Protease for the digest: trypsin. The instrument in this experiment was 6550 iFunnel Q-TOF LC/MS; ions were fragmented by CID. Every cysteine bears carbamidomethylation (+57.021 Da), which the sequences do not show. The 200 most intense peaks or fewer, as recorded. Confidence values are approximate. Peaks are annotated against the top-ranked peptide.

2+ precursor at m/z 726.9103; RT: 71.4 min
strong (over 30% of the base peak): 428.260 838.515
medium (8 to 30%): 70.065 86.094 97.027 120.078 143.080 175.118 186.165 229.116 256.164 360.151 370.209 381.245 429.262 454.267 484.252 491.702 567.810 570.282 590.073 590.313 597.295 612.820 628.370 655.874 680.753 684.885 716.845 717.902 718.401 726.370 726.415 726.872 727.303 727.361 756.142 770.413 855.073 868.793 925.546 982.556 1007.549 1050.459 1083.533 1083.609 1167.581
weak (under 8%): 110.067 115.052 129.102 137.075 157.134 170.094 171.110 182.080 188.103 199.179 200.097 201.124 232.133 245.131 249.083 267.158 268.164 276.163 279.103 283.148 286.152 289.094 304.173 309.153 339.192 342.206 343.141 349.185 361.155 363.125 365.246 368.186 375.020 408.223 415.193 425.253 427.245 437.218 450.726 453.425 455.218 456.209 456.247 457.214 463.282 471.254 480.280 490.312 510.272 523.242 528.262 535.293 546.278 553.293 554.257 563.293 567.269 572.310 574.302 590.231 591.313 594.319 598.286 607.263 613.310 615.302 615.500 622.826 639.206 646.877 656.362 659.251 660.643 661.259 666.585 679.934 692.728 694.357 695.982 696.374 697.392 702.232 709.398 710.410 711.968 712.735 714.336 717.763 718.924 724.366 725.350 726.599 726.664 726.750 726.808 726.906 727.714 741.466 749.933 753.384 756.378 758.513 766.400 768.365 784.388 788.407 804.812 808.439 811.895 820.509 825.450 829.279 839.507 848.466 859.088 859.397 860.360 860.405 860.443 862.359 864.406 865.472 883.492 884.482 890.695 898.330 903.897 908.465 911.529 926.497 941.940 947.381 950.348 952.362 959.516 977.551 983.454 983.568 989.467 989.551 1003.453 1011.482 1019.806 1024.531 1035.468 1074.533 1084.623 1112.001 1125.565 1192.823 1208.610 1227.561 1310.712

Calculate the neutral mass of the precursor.
Taking the proton mass 1.00728 off the m/z and then multiplying by 2 gives 1451.806 Da.

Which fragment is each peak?
y4 428.260 | y8 838.515 | precursor-NH3^2 718.401 | imm L/I 86.094 | y13^2 655.874 | b1 143.080 | imm P 70.065 | precursor-H2O^2 717.902 | y4 iso1 429.262 | y10 982.556 | y1 175.118 | y9 925.546 | b6-H2O 597.295 | y9-H2O^2 454.267 | b3 370.209 | y11 1083.609 | b2 256.164 | b10-H2O 1007.549 | internal-NTGS 360.151 | y6 628.370 | y13-H2O^2 646.877 | b4 471.254 | b6 615.302 | b8 825.450 | y10 iso1 983.568 | b9 926.497 | a3 342.206 | precursor^2 726.906 | internal-NTGS iso1 361.155 | b6-NH3 598.286 | y7 741.466 | b9-H2O 908.465 | y9^2 463.282 | y8-H2O 820.509 | b7-H2O 694.357 | internal-TV 201.124 | y13 1310.712 | b5-H2O 510.272

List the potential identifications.
(carb)-VLNTGSPITVPVGR
Reliability: probable, 85%

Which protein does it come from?
ATP synthase subunit beta (L484_025862, W9R2H6, Morus notabilis), residues 149 to 162.